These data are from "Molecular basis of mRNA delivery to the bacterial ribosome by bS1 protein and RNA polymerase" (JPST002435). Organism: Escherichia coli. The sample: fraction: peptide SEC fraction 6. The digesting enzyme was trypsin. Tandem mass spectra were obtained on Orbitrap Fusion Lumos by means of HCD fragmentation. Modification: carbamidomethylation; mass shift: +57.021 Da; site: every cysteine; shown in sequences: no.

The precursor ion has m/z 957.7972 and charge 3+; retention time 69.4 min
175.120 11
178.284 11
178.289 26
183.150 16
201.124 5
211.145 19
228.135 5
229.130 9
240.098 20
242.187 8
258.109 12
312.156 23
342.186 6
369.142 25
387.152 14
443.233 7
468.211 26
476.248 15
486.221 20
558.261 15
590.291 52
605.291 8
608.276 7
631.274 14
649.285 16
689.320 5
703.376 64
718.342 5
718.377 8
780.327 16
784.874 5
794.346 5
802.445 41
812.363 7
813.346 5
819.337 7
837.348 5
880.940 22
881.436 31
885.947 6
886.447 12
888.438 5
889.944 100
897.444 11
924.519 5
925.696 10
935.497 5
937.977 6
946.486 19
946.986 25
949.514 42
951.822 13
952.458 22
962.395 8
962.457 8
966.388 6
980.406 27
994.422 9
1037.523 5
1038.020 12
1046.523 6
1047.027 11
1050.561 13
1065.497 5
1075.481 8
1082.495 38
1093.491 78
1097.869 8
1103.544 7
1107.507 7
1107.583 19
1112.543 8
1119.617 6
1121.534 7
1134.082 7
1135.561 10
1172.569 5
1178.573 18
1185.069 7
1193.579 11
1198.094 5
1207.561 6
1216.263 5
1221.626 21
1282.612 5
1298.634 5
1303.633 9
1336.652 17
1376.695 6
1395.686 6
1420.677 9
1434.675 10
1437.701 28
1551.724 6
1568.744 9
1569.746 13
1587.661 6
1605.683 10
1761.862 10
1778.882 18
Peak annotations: 175.120 (y1 +R), 476.248 (y4 +GTE[Methyl]), 590.291 (y5 +N), 703.376 (y6 +I), 802.445 (y7 +V), 949.514 (y8 +F), 1050.561 (y9 +T), 1107.583 (y10 +G), 1221.626 (y11 +N), 1336.652 (y12 +D), 1437.701 (y13 +T), 1568.744 (y14 +M), 784.874 (y14^2), 1778.882 (y16 +PL), 889.944 (y16^2), 946.486 (y17^2 +I), 1046.523 (y19^2 +GE[Methyl]), 1193.579 (y21^2 +YM), 258.109 (b2 +EQ), 387.152 (b3 +E), 486.221 (b4 +V), 649.285 (b5 +Y), 780.327 (b6 +M), 837.348 (b7 +G), 980.406 (b8 +E[Methyl]), 1093.491 (b9 +I), 1303.633 (b11 +PL), 1434.675 (b12 +M), 1420.677 (y13-17), 1551.724 (y14-17), 1761.862 (y16-17), 880.940 (y16-18^2), 881.436 (y16-17^2), 937.977 (y17-17^2), 1037.523 (y19-18^2), 1038.020 (y19-17^2), 1103.544 (y20-17^2), 1185.069 (y21-17^2), 1298.634 (y23-18^2), 240.098 (b2-18), 369.142 (b3-18), 468.211 (b4-18), 631.274 (b5-18), 819.337 (b7-18), 962.395 (b8-18), 1075.481 (b9-18), 1065.497 (a9), 183.150 (int(IP-28)), 211.145 (int(IP)), 228.135 (int(IN)), 342.186 (int(PLM)), 443.233 (int(PLMT)), 558.261 (int(PLMTD)), 946.986 (y17^2 isotope), 1047.027 (y19^2 isotope), 1569.746 (y14 isotope)
Leading candidate: EQEVYMGE[Methyl]IPLMTDNGTFVINGTE[Methyl]R
Confidence: 0.90
Share of listed intensity explained: 72% | Stretches of unproven order: E1-Q2, P10-L11, G22-E24